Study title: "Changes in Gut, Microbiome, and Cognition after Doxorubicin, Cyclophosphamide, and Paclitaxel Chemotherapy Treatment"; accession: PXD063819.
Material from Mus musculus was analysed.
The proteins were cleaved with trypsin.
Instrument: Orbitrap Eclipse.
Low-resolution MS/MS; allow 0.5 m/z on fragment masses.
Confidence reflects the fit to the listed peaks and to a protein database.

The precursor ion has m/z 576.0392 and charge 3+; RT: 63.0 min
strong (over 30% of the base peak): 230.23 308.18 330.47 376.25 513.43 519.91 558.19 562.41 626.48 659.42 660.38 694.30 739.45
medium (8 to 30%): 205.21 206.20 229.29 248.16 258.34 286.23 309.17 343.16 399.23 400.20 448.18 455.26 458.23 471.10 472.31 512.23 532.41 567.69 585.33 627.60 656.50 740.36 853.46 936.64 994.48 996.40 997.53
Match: [+229.1629]-GLLIINTLPWK[+229.1629]
Reliability: 99%
PTMs: a TMT 6/10/11-plex tag on the N-terminus and a TMT 6/10/11-plex tag on K11
Formula: C78[13C]8H142N16[15N]2O18
Precursor mass error: -0.1 ppm
Intensity explained: 45%
Bond coverage: 7 of 10
Source protein: Alpha-mannosidase 2C1 (Man2c1, Q91W89)
Residues: 622-632
Observed mass: 1725.096 Da
Order not fixed by the main ion series: G1-L3, T7-L8
What each peak is: [(330.47, "y_3++"), (376.25, "y_1+"), (513.43, "b_3+"), (562.41, "y_2+"), (626.48, "b_4+"), (627.60, "b_4+ 13C"), (659.42, "y_3+"), (660.38, "y_3+ 13C"), (739.45, "b_5+"), (740.36, "b_5+ 13C"), (853.46, "b_6+"), (936.64, "b_7-H2O+")]